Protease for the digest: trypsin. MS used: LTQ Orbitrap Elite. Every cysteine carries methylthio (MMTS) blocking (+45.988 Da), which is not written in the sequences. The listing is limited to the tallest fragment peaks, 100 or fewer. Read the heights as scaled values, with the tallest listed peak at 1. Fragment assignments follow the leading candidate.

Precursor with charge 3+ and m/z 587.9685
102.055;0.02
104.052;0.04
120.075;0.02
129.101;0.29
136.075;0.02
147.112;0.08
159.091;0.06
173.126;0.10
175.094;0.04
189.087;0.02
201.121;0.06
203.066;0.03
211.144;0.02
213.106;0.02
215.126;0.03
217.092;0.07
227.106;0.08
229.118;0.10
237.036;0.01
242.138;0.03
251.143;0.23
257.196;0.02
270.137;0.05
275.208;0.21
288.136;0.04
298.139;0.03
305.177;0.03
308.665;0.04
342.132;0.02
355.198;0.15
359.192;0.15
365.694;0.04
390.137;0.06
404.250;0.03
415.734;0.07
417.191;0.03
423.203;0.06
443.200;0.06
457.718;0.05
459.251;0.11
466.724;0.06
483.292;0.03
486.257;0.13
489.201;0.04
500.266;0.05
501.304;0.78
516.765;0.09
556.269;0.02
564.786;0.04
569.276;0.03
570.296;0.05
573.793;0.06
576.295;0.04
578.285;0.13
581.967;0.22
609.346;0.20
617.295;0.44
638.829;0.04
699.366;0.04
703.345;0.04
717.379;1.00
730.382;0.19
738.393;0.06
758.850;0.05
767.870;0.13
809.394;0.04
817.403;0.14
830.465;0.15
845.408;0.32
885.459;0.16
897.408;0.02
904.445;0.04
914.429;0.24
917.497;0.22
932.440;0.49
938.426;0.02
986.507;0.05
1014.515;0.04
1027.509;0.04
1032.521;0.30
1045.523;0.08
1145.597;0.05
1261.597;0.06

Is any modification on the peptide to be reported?
No, none to report.

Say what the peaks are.
147.11 (y(1) +K) | 275.21 (y(2) +K) | 404.25 (y(3) +E) | 501.30 (y(4) +P) | 308.67 (y(5)++ +D) | 717.38 (y(6) +T) | 359.19 (y(6)++) | 830.47 (y(7) +I) | 415.73 (y(7)++) | 917.50 (y(8) +S) | 459.25 (y(8)++) | 1032.52 (y(9) +D) | 516.77 (y(9)++) | 1145.60 (y(10) +I) | 638.83 (y(11)++ +M) | 703.35 (y(12)++ +E) | 767.87 (y(13)++ +E) | 817.40 (y(14)++ +V) | 486.26 (b(4)) | 617.30 (b(5) +M) | 730.38 (b(6) +I) | 365.69 (b(6)++) | 845.41 (b(7) +D) | 423.20 (b(7)++) | 932.44 (b(8) +S) | 466.72 (b(8)++) | 1045.52 (b(9) +I) | 573.79 (b(10)++ +T) | 1261.60 (b(11) +D) | 129.10 (y(1)-H2O) | 257.20 (y(2)-H2O) | 483.29 (y(4)-H2O) | 699.37 (y(6)-H2O) | 1014.52 (y(9)-H2O) | 211.14 (b(2)-NH3) | 914.43 (b(8)-H2O) | 457.72 (b(8)-H2O++) | 1027.51 (b(9)-H2O) | 564.79 (b(10)-H2O++) | 904.45 (a(8)) | 581.97 (prec-H2O+++) | 203.07 (internal-DS) | 229.12 (internal-VE) | 342.13 (internal-DPE) | 355.20 (internal-PEK) | 489.20 (internal-VEEM) | 102.06 (immonium E) | 104.05 (immonium M)

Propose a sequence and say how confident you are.
KVEEMIDSITDPEKK, probability 99%